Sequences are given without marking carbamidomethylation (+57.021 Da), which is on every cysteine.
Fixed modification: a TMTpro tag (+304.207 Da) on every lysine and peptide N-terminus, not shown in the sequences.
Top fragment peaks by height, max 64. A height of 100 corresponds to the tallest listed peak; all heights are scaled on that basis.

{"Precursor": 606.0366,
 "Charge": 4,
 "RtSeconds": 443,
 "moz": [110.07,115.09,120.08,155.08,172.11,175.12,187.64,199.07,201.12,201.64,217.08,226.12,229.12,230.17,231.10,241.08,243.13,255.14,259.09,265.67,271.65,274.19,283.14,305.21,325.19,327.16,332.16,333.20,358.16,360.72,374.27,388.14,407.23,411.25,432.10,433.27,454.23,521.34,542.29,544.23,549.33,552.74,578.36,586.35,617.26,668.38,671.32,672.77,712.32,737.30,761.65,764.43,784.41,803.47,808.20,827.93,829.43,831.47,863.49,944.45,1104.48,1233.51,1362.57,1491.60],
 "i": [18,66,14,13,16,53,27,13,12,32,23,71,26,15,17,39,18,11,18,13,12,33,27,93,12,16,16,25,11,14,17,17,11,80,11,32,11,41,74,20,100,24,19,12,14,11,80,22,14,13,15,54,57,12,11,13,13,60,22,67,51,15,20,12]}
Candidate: PFGPQVEEECCLEMHVR, probability 99%
Modified residues: only the fixed ones
Elemental formula: C97[13C]7H162N26[15N]2O32S3
Precursor mass error: -3.1 ppm
Share of listed intensity explained: 74%
Backbone bonds with an ion: 13 of 16
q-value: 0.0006
Source protein: Protein-arginine deiminase type-2 (PADI2, Q9Y2J8)
Residues whose order the peaks leave open: P1-F2, G3-Q5
Peak assignments: 110.07: imm(H), 120.08: imm(F), 155.08: int(GP), 175.12: y1, 201.12: int(VE-28), 226.12: int(PQ), 229.12: int(VE), 231.10: int(EE-28), 241.08: int(EE-18), 243.13: int(LE), 259.09: int(EE), 271.65: y4(2+), 274.19: y2, 283.14: int(GPQ), 305.21: intact tag, 325.19: int(PQV), 327.16: y5-18(2+), 358.16: int(VEE), 374.27: a1, 388.14: int(EEE), 411.25: y3, 454.23: int(PQVE), 521.34: a2, 542.29: y4, 544.23: y8-17(2+), 549.33: b2, 552.74: y8(2+), 578.36: a3, 617.26: y9(2+), 671.32: y5, 672.77: y10-18(2+), 712.32: int(PQVEEE), 737.30: y11-18(2+), 784.41: y6, 803.47: a5, 831.47: b5, 944.45: y7, 1104.48: y8, 1233.51: y9, 1362.57: y10, 1491.60: y11

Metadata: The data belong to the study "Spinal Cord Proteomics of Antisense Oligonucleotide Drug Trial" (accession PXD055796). Source species: Homo sapiens. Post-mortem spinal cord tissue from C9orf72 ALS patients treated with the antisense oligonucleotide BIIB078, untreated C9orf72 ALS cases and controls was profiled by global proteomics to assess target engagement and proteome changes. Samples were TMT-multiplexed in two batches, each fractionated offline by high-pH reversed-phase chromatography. The sample: run type: fraction series; material: spinal cord tissue; extract: high-pH reversed-phase peptide fraction; fraction: 56. Proteins were cut into peptides with trypsin. The peptide ions were fragmented by HCD; the mass spectrometer was Orbitrap Astral.